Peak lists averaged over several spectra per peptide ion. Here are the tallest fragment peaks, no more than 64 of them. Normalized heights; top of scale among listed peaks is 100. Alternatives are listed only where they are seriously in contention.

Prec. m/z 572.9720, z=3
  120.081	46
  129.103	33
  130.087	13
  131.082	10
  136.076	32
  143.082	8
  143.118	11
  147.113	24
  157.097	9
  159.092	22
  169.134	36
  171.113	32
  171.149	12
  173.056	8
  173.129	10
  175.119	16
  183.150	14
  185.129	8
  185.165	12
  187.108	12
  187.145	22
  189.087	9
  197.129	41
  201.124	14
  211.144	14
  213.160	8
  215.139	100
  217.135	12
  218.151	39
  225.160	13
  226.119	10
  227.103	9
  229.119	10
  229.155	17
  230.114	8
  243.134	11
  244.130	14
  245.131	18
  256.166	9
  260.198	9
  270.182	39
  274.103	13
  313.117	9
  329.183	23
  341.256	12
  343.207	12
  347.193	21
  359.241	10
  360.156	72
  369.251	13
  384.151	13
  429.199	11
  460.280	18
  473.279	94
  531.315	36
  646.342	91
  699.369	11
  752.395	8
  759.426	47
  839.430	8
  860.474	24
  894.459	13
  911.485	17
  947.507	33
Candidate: IGVVSADGASTLDALEAK (99%)
Calculated monoisotopic mass: 1715.8941 Da
Matched intensity: 42%
Bond coverage: 13 of 17
Species: Escherichia coli
Residues the ladder does not order: I1-G2, S5-G8
Peak identities: 129.103 is y(1)-18; 130.087 is y(1)-17; 143.118 is a(2); 147.113 is y(1); 171.113 is b(2); 201.124 is y(2)-17; 218.151 is y(2); 256.166 is internal GVV; 270.182 is b(3); 274.103 is internal SAD; 329.183 is y(3)-18; 341.256 is a(4); 347.193 is y(3); 369.251 is b(4); 429.199 is internal DALE; 460.280 is y(4); 531.315 is y(5); 646.342 is y(6); 699.369 is b(8); 752.395 is b(9)-18; 759.426 is y(7); 839.430 is b(10)-18; 860.474 is y(8); 947.507 is y(9)

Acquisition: The sample was prepared from Escherichia coli. The technique used to fragment the peptides was HCD.